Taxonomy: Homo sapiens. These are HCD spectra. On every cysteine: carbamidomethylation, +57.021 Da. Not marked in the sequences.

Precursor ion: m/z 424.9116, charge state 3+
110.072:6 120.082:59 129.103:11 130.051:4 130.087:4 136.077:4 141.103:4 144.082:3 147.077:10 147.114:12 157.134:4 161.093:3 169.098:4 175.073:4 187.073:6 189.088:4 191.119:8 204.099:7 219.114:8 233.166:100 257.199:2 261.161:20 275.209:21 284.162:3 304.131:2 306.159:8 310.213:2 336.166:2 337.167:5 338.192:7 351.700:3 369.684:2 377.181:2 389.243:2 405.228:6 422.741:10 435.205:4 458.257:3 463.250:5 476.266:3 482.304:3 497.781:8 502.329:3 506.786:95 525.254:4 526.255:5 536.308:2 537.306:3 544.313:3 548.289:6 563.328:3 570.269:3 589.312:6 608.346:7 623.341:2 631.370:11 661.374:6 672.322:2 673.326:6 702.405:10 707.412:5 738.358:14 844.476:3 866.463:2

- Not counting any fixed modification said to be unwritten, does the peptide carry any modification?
  No, none to report.

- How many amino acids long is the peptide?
  11 residues.

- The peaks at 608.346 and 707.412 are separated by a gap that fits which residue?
  Here the gap is 99.066, a match for valine (V) with its residue mass of 99.068.

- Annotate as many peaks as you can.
  - y1, 147.11
- y2, 275.21
- y4, 537.31
- y5, 608.35
- y6, 707.41
- y7, 844.48
- y7(2+), 422.74
- y8(2+), 458.26
- y9(2+), 506.79
- y9(3+), 338.19
- y10(2+), 563.33
- b2, 261.16
- y1-18, 129.10
- y1-17, 130.09
- y2-18, 257.20
- y9-18(2+), 497.78
- a2, 233.17
- int PA-28, 141.10
- int PA, 169.10
- int AF-28, 191.12
- int AF, 219.11
- int PAH, 306.16
- int PAHV, 405.23
- int PAHVA, 476.27
- Imm-H, 110.07
- Imm-F, 120.08

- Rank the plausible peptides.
  FIPAHVAFDKK, high